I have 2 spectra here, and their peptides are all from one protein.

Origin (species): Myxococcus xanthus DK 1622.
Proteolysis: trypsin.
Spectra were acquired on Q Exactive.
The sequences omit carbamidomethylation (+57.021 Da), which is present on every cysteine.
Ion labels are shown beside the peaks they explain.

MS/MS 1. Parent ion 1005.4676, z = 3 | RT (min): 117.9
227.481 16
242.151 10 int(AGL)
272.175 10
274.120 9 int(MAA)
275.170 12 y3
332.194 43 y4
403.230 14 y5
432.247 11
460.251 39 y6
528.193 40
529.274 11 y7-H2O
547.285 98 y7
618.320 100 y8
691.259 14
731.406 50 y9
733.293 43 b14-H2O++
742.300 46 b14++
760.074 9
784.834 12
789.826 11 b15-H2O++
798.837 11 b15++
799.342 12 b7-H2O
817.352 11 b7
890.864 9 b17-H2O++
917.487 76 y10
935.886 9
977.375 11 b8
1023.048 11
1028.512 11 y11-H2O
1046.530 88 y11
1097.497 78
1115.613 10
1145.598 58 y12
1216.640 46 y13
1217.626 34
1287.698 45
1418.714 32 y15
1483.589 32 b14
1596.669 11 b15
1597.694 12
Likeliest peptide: TYDTQHACYGGTAGLMAAVEWIASGAGAGK (confidence 0.99)

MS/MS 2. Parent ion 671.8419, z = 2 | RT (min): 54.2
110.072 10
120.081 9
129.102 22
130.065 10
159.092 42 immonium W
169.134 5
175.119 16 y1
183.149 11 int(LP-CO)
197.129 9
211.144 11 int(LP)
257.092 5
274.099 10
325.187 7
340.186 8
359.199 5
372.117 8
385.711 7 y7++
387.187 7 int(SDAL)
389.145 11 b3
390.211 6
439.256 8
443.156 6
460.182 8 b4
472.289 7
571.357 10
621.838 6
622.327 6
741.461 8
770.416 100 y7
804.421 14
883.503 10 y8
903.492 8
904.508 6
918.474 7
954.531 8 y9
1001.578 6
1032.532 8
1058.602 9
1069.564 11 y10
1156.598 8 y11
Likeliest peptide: WSDALPGEQLAR (confidence 0.99)
Probable co-eluting peptide: VPLEVSGGVTLDR (2+), giving b2 = 197.129, b4 = 439.256, y8 = 804.421, y9 = 903.492, y10 = 1032.532

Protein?
Hydroxymethylglutaryl-CoA synthase (mvaS, Q1D4I1).

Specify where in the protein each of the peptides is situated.
TYDTQHACYGGTAGLMAAVEWIASGAGAGK (108-137), WSDALPGEQLAR (235-246).

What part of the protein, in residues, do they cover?
The peptides include 42 of the 418 residues of the protein (10%).